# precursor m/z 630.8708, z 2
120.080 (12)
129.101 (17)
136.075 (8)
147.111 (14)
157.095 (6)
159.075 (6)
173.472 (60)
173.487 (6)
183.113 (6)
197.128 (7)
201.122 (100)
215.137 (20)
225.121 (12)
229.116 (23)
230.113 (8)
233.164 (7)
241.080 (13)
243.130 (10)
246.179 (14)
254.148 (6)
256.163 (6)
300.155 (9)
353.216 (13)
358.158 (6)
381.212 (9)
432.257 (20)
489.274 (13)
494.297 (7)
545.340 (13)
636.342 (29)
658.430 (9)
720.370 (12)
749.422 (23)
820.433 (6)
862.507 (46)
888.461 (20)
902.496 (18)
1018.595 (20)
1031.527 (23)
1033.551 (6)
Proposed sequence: ELGVLIFGIGSR (0.99)
Modifications: none
Explained intensity: 35%
Measured neutral mass: 1259.727 Da
Fragment ions:
y4 432.257
y5 489.274
y6 636.342
y7 749.422
y8 862.507
y10 1018.595
b2 243.130
b3 300.155
b2-18 225.121
b4-18 381.212
b5-18 494.297
a2 215.137
Imm-F 120.080
Looks chimeric with: DLEDEILWVK, 2+, precursor 630.33. Ions: y1 147.111, b2 229.116, y2 246.179, b3 358.158, y4 545.340, y7 902.496, y8 1031.527

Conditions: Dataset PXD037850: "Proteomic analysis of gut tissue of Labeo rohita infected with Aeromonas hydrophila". The sample was prepared from Labeo rohita. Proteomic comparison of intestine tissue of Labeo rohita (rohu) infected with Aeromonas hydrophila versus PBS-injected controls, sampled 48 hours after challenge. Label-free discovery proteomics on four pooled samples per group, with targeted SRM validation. Recorded for this sample: material: intestine tissue; treatment: vehicle (PBS injection); time: 48 hours post infection. Digest: trypsin. Instrument and fragmentation method: Orbitrap Fusion, HCD.